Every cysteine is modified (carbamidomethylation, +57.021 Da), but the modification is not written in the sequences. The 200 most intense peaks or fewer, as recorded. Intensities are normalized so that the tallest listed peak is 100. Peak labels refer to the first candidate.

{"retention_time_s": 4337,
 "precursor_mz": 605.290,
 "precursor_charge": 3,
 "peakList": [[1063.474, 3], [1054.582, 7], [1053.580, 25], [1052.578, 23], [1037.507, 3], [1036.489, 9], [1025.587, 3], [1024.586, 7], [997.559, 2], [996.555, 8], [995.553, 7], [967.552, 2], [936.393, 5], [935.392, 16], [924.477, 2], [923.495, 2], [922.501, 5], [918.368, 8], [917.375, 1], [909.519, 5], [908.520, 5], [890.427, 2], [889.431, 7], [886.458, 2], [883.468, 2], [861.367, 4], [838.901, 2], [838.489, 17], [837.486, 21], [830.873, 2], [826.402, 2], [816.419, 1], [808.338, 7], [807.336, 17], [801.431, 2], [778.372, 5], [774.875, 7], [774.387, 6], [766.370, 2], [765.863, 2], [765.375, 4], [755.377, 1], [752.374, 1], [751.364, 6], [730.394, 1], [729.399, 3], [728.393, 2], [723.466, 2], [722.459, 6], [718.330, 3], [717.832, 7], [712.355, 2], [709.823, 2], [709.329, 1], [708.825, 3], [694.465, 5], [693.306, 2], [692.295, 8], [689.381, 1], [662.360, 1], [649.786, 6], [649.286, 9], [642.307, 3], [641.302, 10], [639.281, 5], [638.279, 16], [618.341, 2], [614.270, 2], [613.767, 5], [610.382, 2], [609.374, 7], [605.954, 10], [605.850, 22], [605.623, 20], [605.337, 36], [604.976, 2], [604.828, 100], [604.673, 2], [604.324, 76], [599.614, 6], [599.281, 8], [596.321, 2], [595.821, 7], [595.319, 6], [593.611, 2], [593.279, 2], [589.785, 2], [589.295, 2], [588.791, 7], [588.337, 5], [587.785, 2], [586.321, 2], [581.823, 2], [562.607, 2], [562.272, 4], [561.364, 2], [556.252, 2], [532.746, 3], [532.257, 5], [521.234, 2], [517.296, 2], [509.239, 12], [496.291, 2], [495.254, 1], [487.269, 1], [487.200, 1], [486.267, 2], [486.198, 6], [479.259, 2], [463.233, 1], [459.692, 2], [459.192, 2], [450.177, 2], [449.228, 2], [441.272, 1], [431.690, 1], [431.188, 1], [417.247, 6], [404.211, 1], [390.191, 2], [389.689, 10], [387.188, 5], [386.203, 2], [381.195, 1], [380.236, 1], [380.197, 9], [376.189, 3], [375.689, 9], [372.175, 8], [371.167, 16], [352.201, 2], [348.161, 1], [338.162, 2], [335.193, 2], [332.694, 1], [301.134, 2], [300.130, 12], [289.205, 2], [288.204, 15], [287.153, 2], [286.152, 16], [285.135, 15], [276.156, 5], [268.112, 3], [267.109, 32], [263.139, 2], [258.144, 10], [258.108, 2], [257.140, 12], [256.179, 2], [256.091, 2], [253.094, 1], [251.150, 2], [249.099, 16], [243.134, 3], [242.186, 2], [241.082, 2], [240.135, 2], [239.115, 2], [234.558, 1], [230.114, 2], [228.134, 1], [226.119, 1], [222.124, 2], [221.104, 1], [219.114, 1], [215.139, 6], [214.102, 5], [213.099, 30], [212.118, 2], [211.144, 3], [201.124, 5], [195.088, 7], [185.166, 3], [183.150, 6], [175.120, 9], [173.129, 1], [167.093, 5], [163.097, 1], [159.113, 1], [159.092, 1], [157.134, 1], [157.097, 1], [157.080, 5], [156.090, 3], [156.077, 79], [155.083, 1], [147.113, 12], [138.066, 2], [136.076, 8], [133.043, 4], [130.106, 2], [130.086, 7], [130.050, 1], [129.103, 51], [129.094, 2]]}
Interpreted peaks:
b1: 130.050
imm C(cam): 133.043
y1: 175.120
a2: 239.115
b2-H2O: 249.099
b2: 267.109
b2 13C: 268.112
y2: 288.204
y2 13C: 289.205
a3: 352.201
int LEE: 372.175
b3: 380.197
y3: 417.247
y7-H2O 2+: 459.192
y7-H2O 2+ 13C: 459.692
b8-H2O 2+: 495.254
b4: 509.239
y13 3+: 562.272
y13 3+ 13C: 562.607
y9 2+: 588.791
y9 2+ 13C: 589.295
parent-H2O 3+: 599.281
parent-H2O 3+ 13C: 599.614
b5: 638.279
b5 13C: 639.281
y11-H2O 2+: 708.825
y11-H2O 2+ 13C: 709.329
y11 2+: 717.832
y11 2+ 13C: 718.330
b6: 751.364
b6 13C: 752.374
y12-H2O 2+: 765.375
y12-NH3 2+: 765.863
y12-NH3 2+ 13C: 766.370
y6: 807.336
y6 13C: 808.338
y7-H2O: 917.375
y7-NH3: 918.368
y7: 935.392
y7 13C: 936.393
Peptide: [Acetyl]-SHLEELKQDCDELR
P(correct): 99%
Lower-ranked matches: none
Elemental formula: C74H120N22O29S | Theoretical neutral mass: 1812.8312 Da | Bond coverage: 11 of 13 | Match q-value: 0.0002 | Protein match: Calcyclin-binding protein (NEMVEDRAFT_v1g166897, A7S627) | Location: 2-15 | Taxon: Nematostella vectensis | Neutral mass: 1812.848 Da | Stretches of unproven order: D9-D11

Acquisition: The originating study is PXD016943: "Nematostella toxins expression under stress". This one is from Nematostella vectensis. The sample was digested using trypsin. MS2 spectra: HCD, acquired on Q Exactive.